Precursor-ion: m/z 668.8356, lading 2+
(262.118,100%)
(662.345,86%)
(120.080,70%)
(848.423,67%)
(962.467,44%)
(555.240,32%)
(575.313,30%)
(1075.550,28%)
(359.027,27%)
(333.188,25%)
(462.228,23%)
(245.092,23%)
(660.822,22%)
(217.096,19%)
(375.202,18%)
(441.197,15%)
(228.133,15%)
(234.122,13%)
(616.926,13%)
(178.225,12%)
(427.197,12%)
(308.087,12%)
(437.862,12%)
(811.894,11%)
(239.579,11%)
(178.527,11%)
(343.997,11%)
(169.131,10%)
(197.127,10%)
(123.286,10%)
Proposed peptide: FNLNWSIEGTR
Reliability: secure
Modifications: none | Formula: C60H89N17O18 | Mass error: -0.4 ppm | Share of listed intensity explained: 68% | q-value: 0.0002 | Species: Mycolicibacterium smegmatis | Measured neutral mass: 1335.657 Da
Marked peaks: y3 333.188 | y4 462.228 | y5 575.313 | y6 662.345 | y7 848.423 | y8 962.467 | y9 1075.550 | b2 262.118 | b3 375.202 | b2-NH3 245.092 | a2 234.122 | internal NL 228.133 | imm. F 120.080

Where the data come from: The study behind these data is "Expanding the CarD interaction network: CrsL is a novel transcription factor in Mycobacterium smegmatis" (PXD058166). Species sampled: Mycolicibacterium smegmatis. The sample: material: cells; genotype: wild type (untagged); time: stationary phase (24 h); medium: Middlebrook 7H9 with 0.2% glycerol and 0.05% Tween 80; extract: anti-FLAG immunoprecipitation eluate. Protease for the digest: trypsin. The instrument was Orbitrap Fusion Lumos, and the fragmentation method was HCD.